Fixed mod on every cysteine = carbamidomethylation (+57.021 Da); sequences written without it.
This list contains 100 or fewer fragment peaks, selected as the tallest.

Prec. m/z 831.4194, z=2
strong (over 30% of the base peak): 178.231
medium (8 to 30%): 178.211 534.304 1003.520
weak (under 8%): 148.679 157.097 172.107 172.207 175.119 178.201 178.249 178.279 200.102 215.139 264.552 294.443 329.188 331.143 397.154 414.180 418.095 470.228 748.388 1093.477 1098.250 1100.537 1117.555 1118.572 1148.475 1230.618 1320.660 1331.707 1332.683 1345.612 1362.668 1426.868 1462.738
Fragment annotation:
y1 +R: 175.119
y4 +PVY: 534.304
y6 +VD: 748.388
y9 +PSA: 1003.520
y10 +N: 1117.555
y12 +TL: 1331.707
y13 +M: 1462.738
b2 +QA: 200.102
b3 +M: 331.143
y10-NH3: 1100.537
b4-H2O: 414.180
a2: 172.107
internal PSAVD: 470.228
Interpretation: QAMTLNPSAVDPVYR
Chance of being right: 99%
Elemental formula: C72H116N20O23S; Intensity explained: 31%; Backbone bonds with an ion: 7 of 14; Residues whose order the peaks leave open: Q1-A2, T4-L5, P7-A9, V10-D11, P12-Y14

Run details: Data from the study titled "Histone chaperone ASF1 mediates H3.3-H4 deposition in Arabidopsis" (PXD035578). The sample was taken from Arabidopsis thaliana. Experimental condition: strain: Col-0; method: IP-MS, 140 min gradient, Orbitrap. Enzyme used for proteolysis: trypsin. The fragments were produced by HCD.